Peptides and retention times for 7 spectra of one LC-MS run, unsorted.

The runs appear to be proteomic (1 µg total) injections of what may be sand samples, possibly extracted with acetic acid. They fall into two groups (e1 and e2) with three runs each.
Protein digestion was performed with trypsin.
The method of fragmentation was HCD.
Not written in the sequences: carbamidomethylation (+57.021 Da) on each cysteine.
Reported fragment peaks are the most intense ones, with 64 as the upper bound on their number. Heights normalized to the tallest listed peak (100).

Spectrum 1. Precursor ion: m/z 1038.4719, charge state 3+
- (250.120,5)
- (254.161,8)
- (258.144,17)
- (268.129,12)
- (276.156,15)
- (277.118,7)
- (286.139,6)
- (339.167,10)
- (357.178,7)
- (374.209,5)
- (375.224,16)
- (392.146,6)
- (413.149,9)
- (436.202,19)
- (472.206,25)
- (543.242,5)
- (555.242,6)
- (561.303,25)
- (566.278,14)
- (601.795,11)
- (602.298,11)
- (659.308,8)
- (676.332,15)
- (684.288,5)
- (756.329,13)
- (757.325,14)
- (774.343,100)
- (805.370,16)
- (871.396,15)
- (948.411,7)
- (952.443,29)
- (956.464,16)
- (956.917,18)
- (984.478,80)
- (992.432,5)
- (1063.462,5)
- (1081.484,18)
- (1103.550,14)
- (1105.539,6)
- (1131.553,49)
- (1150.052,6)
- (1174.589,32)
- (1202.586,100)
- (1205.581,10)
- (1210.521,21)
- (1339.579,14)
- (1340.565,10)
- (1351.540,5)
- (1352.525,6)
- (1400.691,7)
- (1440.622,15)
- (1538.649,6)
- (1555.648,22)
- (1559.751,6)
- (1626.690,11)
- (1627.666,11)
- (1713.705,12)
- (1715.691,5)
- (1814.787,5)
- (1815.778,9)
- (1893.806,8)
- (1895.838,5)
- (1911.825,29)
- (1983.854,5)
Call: RPFEEDPLFAPTSADTEEEFEDWVEK
Certainty: near certain, 99%
Peak identities:
- (250.120,5) [unassigned]
- (254.161,8) [b2]
- (258.144,17) [y2-18]
- (268.129,12) [internal-PTS-18]
- (276.156,15) [y2]
- (277.118,7) [internal-FE]
- (286.139,6) [internal-PTS]
- (339.167,10) [unassigned]
- (357.178,7) [internal-APTS]
- (374.209,5) [unassigned]
- (375.224,16) [y3]
- (392.146,6) [internal-FED]
- (413.149,9) [unassigned]
- (436.202,19) [b7^2]
- (472.206,25) [internal-PTSAD]
- (543.242,5) [unassigned]
- (555.242,6) [unassigned]
- (561.303,25) [y4]
- (566.278,14) [b9^2]
- (601.795,11) [b10^2]
- (602.298,11) [b10^2 M+1]
- (659.308,8) [b5]
- (676.332,15) [y5]
- (684.288,5) [unassigned]
- (756.329,13) [b6-18]
- (757.325,14) [b6-17]
- (774.343,100) [b6]
- (805.370,16) [y6]
- (871.396,15) [b7]
- (948.411,7) [unassigned]
- (952.443,29) [y7]
- (956.464,16) [unassigned]
- (956.917,18) [unassigned]
- (984.478,80) [b8]
- (992.432,5) [unassigned]
- (1063.462,5) [y8-18]
- (1081.484,18) [y8]
- (1103.550,14) [a9]
- (1105.539,6) [unassigned]
- (1131.553,49) [b9]
- (1150.052,6) [unassigned]
- (1174.589,32) [a10]
- (1202.586,100) [b10]
- (1205.581,10) [unassigned]
- (1210.521,21) [y9]
- (1339.579,14) [y10]
- (1340.565,10) [unassigned]
- (1351.540,5) [unassigned]
- (1352.525,6) [unassigned]
- (1400.691,7) [b12]
- (1440.622,15) [y11]
- (1538.649,6) [unassigned]
- (1555.648,22) [y12]
- (1559.751,6) [unassigned]
- (1626.690,11) [y13]
- (1627.666,11) [unassigned]
- (1713.705,12) [y14]
- (1715.691,5) [unassigned]
- (1814.787,5) [y15]
- (1815.778,9) [y15 M+1]
- (1893.806,8) [y16-18]
- (1895.838,5) [unassigned]
- (1911.825,29) [y16]
- (1983.854,5) [unassigned]
tR = 75.7 min

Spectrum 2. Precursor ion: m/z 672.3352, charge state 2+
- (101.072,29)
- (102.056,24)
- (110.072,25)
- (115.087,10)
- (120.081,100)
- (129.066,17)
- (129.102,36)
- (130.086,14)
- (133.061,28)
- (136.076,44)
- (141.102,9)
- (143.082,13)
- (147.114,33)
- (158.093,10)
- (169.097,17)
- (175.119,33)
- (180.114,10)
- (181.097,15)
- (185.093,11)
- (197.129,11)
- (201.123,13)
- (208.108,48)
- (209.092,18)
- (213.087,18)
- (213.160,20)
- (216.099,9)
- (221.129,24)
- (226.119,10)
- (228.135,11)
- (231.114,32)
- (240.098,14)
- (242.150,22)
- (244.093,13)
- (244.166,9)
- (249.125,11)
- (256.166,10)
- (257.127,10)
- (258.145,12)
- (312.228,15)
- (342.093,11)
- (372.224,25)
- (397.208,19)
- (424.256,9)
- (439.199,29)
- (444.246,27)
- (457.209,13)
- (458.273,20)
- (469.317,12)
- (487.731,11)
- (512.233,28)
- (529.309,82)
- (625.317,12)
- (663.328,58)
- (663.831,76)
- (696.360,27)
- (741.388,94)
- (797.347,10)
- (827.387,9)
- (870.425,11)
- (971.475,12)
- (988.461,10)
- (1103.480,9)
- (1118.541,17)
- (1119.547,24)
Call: QPFTEPDAPVSR
Certainty: near certain, 99%
Peak identities:
- (101.072,29) [a1]
- (102.056,24) [immonium E]
- (110.072,25) [unassigned]
- (115.087,10) [unassigned]
- (120.081,100) [immonium F]
- (129.066,17) [unassigned]
- (129.102,36) [unassigned]
- (130.086,14) [unassigned]
- (133.061,28) [unassigned]
- (136.076,44) [unassigned]
- (141.102,9) [internal-AP-28]
- (143.082,13) [unassigned]
- (147.114,33) [unassigned]
- (158.093,10) [y1-17]
- (169.097,17) [internal-AP]
- (175.119,33) [y1]
- (180.114,10) [unassigned]
- (181.097,15) [unassigned]
- (185.093,11) [internal-PD-28]
- (197.129,11) [internal-PV]
- (201.123,13) [unassigned]
- (208.108,48) [b2-18]
- (209.092,18) [b2-17]
- (213.087,18) [internal-PD]
- (213.160,20) [unassigned]
- (216.099,9) [unassigned]
- (221.129,24) [internal-FT-28]
- (226.119,10) [b2]
- (228.135,11) [unassigned]
- (231.114,32) [internal-FT-18]
- (240.098,14) [unassigned]
- (242.150,22) [unassigned]
- (244.093,13) [unassigned]
- (244.166,9) [unassigned]
- (249.125,11) [internal-FT]
- (256.166,10) [unassigned]
- (257.127,10) [unassigned]
- (258.145,12) [unassigned]
- (312.228,15) [unassigned]
- (342.093,11) [unassigned]
- (372.224,25) [unassigned]
- (397.208,19) [unassigned]
- (424.256,9) [unassigned]
- (439.199,29) [unassigned]
- (444.246,27) [unassigned]
- (457.209,13) [b4-17]
- (458.273,20) [y4]
- (469.317,12) [unassigned]
- (487.731,11) [unassigned]
- (512.233,28) [unassigned]
- (529.309,82) [y5]
- (625.317,12) [unassigned]
- (663.328,58) [precursor-18^2]
- (663.831,76) [precursor-18^2 M+1]
- (696.360,27) [unassigned]
- (741.388,94) [y7]
- (797.347,10) [b7-18]
- (827.387,9) [unassigned]
- (870.425,11) [y8]
- (971.475,12) [y9]
- (988.461,10) [unassigned]
- (1103.480,9) [unassigned]
- (1118.541,17) [y10]
- (1119.547,24) [unassigned]
tR = 29.4 min

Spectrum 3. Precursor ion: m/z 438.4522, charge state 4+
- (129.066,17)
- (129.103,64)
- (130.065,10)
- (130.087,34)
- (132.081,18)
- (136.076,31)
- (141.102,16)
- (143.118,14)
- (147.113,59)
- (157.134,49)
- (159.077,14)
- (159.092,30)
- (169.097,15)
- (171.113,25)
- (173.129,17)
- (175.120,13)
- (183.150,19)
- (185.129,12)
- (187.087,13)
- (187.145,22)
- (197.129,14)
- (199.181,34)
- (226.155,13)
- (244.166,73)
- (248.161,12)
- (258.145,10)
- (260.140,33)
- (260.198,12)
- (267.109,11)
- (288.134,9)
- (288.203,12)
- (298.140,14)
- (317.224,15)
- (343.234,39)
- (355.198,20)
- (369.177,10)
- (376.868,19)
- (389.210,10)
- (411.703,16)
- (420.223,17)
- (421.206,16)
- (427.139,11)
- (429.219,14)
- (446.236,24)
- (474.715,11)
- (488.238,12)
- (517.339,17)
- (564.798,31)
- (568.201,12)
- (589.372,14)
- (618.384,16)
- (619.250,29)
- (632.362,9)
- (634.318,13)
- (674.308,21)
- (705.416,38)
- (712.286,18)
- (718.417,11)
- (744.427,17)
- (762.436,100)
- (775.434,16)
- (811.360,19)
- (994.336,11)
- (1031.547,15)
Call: IITWCEHHADDEPK
Certainty: near certain, 99%
Peak identities:
- (129.066,17) [unassigned]
- (129.103,64) [y1-18]
- (130.065,10) [unassigned]
- (130.087,34) [y1-17]
- (132.081,18) [unassigned]
- (136.076,31) [unassigned]
- (141.102,16) [unassigned]
- (143.118,14) [unassigned]
- (147.113,59) [y1]
- (157.134,49) [unassigned]
- (159.077,14) [unassigned]
- (159.092,30) [immonium W]
- (169.097,15) [unassigned]
- (171.113,25) [unassigned]
- (173.129,17) [unassigned]
- (175.120,13) [unassigned]
- (183.150,19) [unassigned]
- (185.129,12) [unassigned]
- (187.087,13) [unassigned]
- (187.145,22) [unassigned]
- (197.129,14) [unassigned]
- (199.181,34) [a2]
- (226.155,13) [y2-18]
- (244.166,73) [y2]
- (248.161,12) [unassigned]
- (258.145,10) [unassigned]
- (260.140,33) [unassigned]
- (260.198,12) [unassigned]
- (267.109,11) [unassigned]
- (288.134,9) [unassigned]
- (288.203,12) [unassigned]
- (298.140,14) [unassigned]
- (317.224,15) [unassigned]
- (343.234,39) [unassigned]
- (355.198,20) [y3-18]
- (369.177,10) [unassigned]
- (376.868,19) [unassigned]
- (389.210,10) [unassigned]
- (411.703,16) [unassigned]
- (420.223,17) [unassigned]
- (421.206,16) [unassigned]
- (427.139,11) [internal-CEH]
- (429.219,14) [unassigned]
- (446.236,24) [unassigned]
- (474.715,11) [y8^2]
- (488.238,12) [y4]
- (517.339,17) [unassigned]
- (564.798,31) [unassigned]
- (568.201,12) [unassigned]
- (589.372,14) [unassigned]
- (618.384,16) [unassigned]
- (619.250,29) [y10^2]
- (632.362,9) [unassigned]
- (634.318,13) [unassigned]
- (674.308,21) [y6]
- (705.416,38) [unassigned]
- (712.286,18) [y11^2]
- (718.417,11) [unassigned]
- (744.427,17) [unassigned]
- (762.436,100) [unassigned]
- (775.434,16) [unassigned]
- (811.360,19) [y7]
- (994.336,11) [unassigned]
- (1031.547,15) [unassigned]
Further peaks fit a co-eluting peptide: LGSTSIGIK/2 at m/z 438.26, with b2 171.11 | b3 258.15 | y2 260.20 | y5 517.34 | y6 618.38 | y7 705.42 | y8 762.44
tR = 23.6 min

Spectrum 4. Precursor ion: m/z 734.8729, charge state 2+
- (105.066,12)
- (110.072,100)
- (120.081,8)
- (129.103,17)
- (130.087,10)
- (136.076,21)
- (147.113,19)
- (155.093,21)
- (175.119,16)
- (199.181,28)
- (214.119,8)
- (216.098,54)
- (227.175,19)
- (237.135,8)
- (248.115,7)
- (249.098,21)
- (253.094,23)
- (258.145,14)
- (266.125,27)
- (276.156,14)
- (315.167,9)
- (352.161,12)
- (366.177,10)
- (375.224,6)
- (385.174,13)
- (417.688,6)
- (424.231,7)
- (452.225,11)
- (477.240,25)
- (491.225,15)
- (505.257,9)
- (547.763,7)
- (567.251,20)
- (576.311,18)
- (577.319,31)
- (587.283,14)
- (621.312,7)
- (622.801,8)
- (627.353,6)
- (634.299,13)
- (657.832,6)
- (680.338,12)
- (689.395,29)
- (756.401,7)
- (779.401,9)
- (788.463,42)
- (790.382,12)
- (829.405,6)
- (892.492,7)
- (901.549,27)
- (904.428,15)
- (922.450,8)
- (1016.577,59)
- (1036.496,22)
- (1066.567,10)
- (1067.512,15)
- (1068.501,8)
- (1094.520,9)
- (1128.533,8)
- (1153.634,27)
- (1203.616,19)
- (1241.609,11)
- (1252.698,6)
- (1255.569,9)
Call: HQHGITCFLVEK
Certainty: near certain, 99%
Peak identities:
- (105.066,12) [unassigned]
- (110.072,100) [immonium H]
- (120.081,8) [immonium F]
- (129.103,17) [y1-18]
- (130.087,10) [y1-17]
- (136.076,21) [unassigned]
- (147.113,19) [y1]
- (155.093,21) [unassigned]
- (175.119,16) [unassigned]
- (199.181,28) [unassigned]
- (214.119,8) [unassigned]
- (216.098,54) [unassigned]
- (227.175,19) [unassigned]
- (237.135,8) [unassigned]
- (248.115,7) [b2-18]
- (249.098,21) [b2-17]
- (253.094,23) [unassigned]
- (258.145,14) [y2-18]
- (266.125,27) [b2]
- (276.156,14) [y2]
- (315.167,9) [unassigned]
- (352.161,12) [unassigned]
- (366.177,10) [unassigned]
- (375.224,6) [y3]
- (385.174,13) [b3-18]
- (417.688,6) [b7^2]
- (424.231,7) [unassigned]
- (452.225,11) [unassigned]
- (477.240,25) [unassigned]
- (491.225,15) [b8^2]
- (505.257,9) [unassigned]
- (547.763,7) [b9^2]
- (567.251,20) [unassigned]
- (576.311,18) [unassigned]
- (577.319,31) [unassigned]
- (587.283,14) [unassigned]
- (621.312,7) [unassigned]
- (622.801,8) [unassigned]
- (627.353,6) [unassigned]
- (634.299,13) [unassigned]
- (657.832,6) [y11-17^2]
- (680.338,12) [unassigned]
- (689.395,29) [unassigned]
- (756.401,7) [unassigned]
- (779.401,9) [unassigned]
- (788.463,42) [unassigned]
- (790.382,12) [unassigned]
- (829.405,6) [unassigned]
- (892.492,7) [unassigned]
- (901.549,27) [unassigned]
- (904.428,15) [unassigned]
- (922.450,8) [unassigned]
- (1016.577,59) [unassigned]
- (1036.496,22) [unassigned]
- (1066.567,10) [y9]
- (1067.512,15) [unassigned]
- (1068.501,8) [unassigned]
- (1094.520,9) [b9]
- (1128.533,8) [unassigned]
- (1153.634,27) [unassigned]
- (1203.616,19) [y10]
- (1241.609,11) [unassigned]
- (1252.698,6) [unassigned]
- (1255.569,9) [unassigned]
Further peaks fit a co-eluting peptide: SQVHDIVLVGGSTR/2 at m/z 734.40, with y1 175.12 | b2 216.10 | b3 315.17 | b4 452.23 | y5 477.24 | b5 567.25 | y6 576.31 | b6 680.34 | y7 689.40 | b7 779.40 | y8 788.46 | b8 892.49 | y9 901.55 | y10 1016.58 | y11 1153.63 | y12 1252.70
tR = 29.6 min

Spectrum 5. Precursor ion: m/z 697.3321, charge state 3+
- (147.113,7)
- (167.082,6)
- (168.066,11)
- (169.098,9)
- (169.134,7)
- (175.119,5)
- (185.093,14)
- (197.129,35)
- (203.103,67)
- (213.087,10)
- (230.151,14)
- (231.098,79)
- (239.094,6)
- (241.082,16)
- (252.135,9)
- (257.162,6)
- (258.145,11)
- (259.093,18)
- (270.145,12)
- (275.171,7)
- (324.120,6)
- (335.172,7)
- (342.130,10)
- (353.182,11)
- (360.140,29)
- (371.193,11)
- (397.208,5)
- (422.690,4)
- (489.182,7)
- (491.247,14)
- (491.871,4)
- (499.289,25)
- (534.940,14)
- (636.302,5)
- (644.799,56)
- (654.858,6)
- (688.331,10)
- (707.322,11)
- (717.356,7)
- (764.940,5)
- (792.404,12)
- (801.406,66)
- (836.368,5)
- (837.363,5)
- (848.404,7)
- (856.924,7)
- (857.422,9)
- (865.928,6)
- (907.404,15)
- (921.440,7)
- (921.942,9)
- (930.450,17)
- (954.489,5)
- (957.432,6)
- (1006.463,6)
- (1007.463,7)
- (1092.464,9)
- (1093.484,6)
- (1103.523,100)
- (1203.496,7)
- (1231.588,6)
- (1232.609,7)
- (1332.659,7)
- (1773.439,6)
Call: TEEEPATTKPVAESESEQK
Certainty: near certain, 99%
Peak identities:
- (147.113,7) [y1]
- (167.082,6) [unassigned]
- (168.066,11) [unassigned]
- (169.098,9) [internal-PA]
- (169.134,7) [internal-PV-28]
- (175.119,5) [unassigned]
- (185.093,14) [unassigned]
- (197.129,35) [internal-PV]
- (203.103,67) [a2]
- (213.087,10) [b2-18]
- (230.151,14) [internal-TK]
- (231.098,79) [b2]
- (239.094,6) [unassigned]
- (241.082,16) [internal-EE-18]
- (252.135,9) [internal-PAT-18]
- (257.162,6) [y2-18]
- (258.145,11) [y2-17]
- (259.093,18) [internal-EE]
- (270.145,12) [internal-PAT]
- (275.171,7) [y2]
- (324.120,6) [unassigned]
- (335.172,7) [unassigned]
- (342.130,10) [b3-18]
- (353.182,11) [unassigned]
- (360.140,29) [b3]
- (371.193,11) [internal-PATT]
- (397.208,5) [internal-PVAE]
- (422.690,4) [unassigned]
- (489.182,7) [b4]
- (491.247,14) [y4]
- (491.871,4) [unassigned]
- (499.289,25) [internal-PATTK]
- (534.940,14) [unassigned]
- (636.302,5) [unassigned]
- (644.799,56) [unassigned]
- (654.858,6) [unassigned]
- (688.331,10) [unassigned]
- (707.322,11) [y6]
- (717.356,7) [y13^2]
- (764.940,5) [unassigned]
- (792.404,12) [y15-18^2]
- (801.406,66) [y15^2]
- (836.368,5) [y7]
- (837.363,5) [unassigned]
- (848.404,7) [unassigned]
- (856.924,7) [y16-18^2]
- (857.422,9) [y16-18^2 M+1]
- (865.928,6) [y16^2]
- (907.404,15) [y8]
- (921.440,7) [y17-18^2]
- (921.942,9) [y17-17^2]
- (930.450,17) [y17^2]
- (954.489,5) [unassigned]
- (957.432,6) [unassigned]
- (1006.463,6) [y9]
- (1007.463,7) [y9 M+1]
- (1092.464,9) [unassigned]
- (1093.484,6) [unassigned]
- (1103.523,100) [y10]
- (1203.496,7) [unassigned]
- (1231.588,6) [unassigned]
- (1232.609,7) [unassigned]
- (1332.659,7) [y12]
- (1773.439,6) [unassigned]
tR = 13.7 min

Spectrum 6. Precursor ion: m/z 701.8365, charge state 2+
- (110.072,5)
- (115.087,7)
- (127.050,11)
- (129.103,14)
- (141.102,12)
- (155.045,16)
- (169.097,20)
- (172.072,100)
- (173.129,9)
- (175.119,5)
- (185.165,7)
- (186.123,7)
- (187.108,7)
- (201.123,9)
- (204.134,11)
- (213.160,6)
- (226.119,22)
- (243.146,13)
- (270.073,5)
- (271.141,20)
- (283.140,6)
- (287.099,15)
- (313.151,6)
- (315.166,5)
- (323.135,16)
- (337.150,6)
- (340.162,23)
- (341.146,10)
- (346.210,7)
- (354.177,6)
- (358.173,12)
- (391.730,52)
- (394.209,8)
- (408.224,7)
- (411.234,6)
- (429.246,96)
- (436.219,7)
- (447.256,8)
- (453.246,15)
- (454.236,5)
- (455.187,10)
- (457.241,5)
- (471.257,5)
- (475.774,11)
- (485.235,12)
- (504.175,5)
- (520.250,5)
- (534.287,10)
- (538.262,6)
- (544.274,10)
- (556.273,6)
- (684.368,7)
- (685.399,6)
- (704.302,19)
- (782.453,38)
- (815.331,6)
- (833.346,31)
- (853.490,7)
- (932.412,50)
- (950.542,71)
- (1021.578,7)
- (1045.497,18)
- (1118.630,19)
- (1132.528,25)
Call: GNVSIVECDPQGK
Certainty: near certain, 99%
Peak identities:
- (110.072,5) [unassigned]
- (115.087,7) [unassigned]
- (127.050,11) [unassigned]
- (129.103,14) [y1-18]
- (141.102,12) [unassigned]
- (155.045,16) [b2-17]
- (169.097,20) [unassigned]
- (172.072,100) [b2]
- (173.129,9) [internal-SI-28]
- (175.119,5) [unassigned]
- (185.165,7) [internal-IV-28]
- (186.123,7) [y2-18]
- (187.108,7) [y2-17]
- (201.123,9) [internal-SI]
- (204.134,11) [y2]
- (213.160,6) [internal-IV]
- (226.119,22) [internal-PQ]
- (243.146,13) [a3]
- (270.073,5) [unassigned]
- (271.141,20) [b3]
- (283.140,6) [internal-PQG]
- (287.099,15) [unassigned]
- (313.151,6) [unassigned]
- (315.166,5) [y3-17]
- (323.135,16) [unassigned]
- (337.150,6) [unassigned]
- (340.162,23) [b4-18]
- (341.146,10) [b4-17]
- (346.210,7) [unassigned]
- (354.177,6) [unassigned]
- (358.173,12) [b4]
- (391.730,52) [unassigned]
- (394.209,8) [unassigned]
- (408.224,7) [unassigned]
- (411.234,6) [y4-18]
- (429.246,96) [y4]
- (436.219,7) [unassigned]
- (447.256,8) [unassigned]
- (453.246,15) [b5-18]
- (454.236,5) [b5-17]
- (455.187,10) [unassigned]
- (457.241,5) [unassigned]
- (471.257,5) [b5]
- (475.774,11) [unassigned]
- (485.235,12) [unassigned]
- (504.175,5) [internal-VECD]
- (520.250,5) [unassigned]
- (534.287,10) [unassigned]
- (538.262,6) [unassigned]
- (544.274,10) [y5]
- (556.273,6) [unassigned]
- (684.368,7) [unassigned]
- (685.399,6) [unassigned]
- (704.302,19) [y6]
- (782.453,38) [unassigned]
- (815.331,6) [y7-18]
- (833.346,31) [y7]
- (853.490,7) [unassigned]
- (932.412,50) [y8]
- (950.542,71) [unassigned]
- (1021.578,7) [unassigned]
- (1045.497,18) [y9]
- (1118.630,19) [unassigned]
- (1132.528,25) [y10]
tR = 24.0 min

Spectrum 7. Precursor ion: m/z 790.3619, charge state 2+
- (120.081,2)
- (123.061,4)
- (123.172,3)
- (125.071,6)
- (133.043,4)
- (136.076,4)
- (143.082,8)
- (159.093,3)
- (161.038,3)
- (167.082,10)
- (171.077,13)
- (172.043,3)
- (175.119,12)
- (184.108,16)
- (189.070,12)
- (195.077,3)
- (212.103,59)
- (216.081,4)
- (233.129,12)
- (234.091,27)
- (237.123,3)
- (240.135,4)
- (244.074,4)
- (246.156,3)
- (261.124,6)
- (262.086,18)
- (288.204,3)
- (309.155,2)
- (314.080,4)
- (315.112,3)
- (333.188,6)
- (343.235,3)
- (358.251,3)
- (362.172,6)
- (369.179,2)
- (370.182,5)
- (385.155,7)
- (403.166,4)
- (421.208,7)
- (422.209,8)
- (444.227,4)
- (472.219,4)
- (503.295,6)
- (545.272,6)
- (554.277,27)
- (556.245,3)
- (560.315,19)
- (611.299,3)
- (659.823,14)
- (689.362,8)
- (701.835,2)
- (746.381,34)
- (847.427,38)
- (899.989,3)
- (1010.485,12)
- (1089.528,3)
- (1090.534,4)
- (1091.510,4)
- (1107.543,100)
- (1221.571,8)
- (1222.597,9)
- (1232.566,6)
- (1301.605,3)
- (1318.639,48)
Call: CTPNPYTGEGGISAR
Certainty: near certain, 99%
Peak identities:
- (120.081,2) [unassigned]
- (123.061,4) [unassigned]
- (123.172,3) [unassigned]
- (125.071,6) [unassigned]
- (133.043,4) [a1]
- (136.076,4) [immonium Y]
- (143.082,8) [unassigned]
- (159.093,3) [unassigned]
- (161.038,3) [unassigned]
- (167.082,10) [unassigned]
- (171.077,13) [unassigned]
- (172.043,3) [unassigned]
- (175.119,12) [y1]
- (184.108,16) [internal-PN-28]
- (189.070,12) [unassigned]
- (195.077,3) [unassigned]
- (212.103,59) [internal-PN]
- (216.081,4) [unassigned]
- (233.129,12) [internal-PY-28]
- (234.091,27) [a2]
- (237.123,3) [unassigned]
- (240.135,4) [unassigned]
- (244.074,4) [b2-18]
- (246.156,3) [y2]
- (261.124,6) [internal-PY]
- (262.086,18) [b2]
- (288.204,3) [unassigned]
- (309.155,2) [internal-PNP]
- (314.080,4) [unassigned]
- (315.112,3) [unassigned]
- (333.188,6) [y3]
- (343.235,3) [unassigned]
- (358.251,3) [unassigned]
- (362.172,6) [internal-PYT]
- (369.179,2) [unassigned]
- (370.182,5) [unassigned]
- (385.155,7) [unassigned]
- (403.166,4) [unassigned]
- (421.208,7) [unassigned]
- (422.209,8) [unassigned]
- (444.227,4) [unassigned]
- (472.219,4) [internal-PNPY]
- (503.295,6) [y5]
- (545.272,6) [y11-18^2]
- (554.277,27) [y11^2]
- (556.245,3) [unassigned]
- (560.315,19) [y6]
- (611.299,3) [y12^2]
- (659.823,14) [y13^2]
- (689.362,8) [y7]
- (701.835,2) [y14-17^2]
- (746.381,34) [y8]
- (847.427,38) [y9]
- (899.989,3) [unassigned]
- (1010.485,12) [y10]
- (1089.528,3) [y11-18]
- (1090.534,4) [y11-18 M+1]
- (1091.510,4) [unassigned]
- (1107.543,100) [y11]
- (1221.571,8) [unassigned]
- (1222.597,9) [unassigned]
- (1232.566,6) [unassigned]
- (1301.605,3) [y13-17]
- (1318.639,48) [y13]
tR = 26.8 min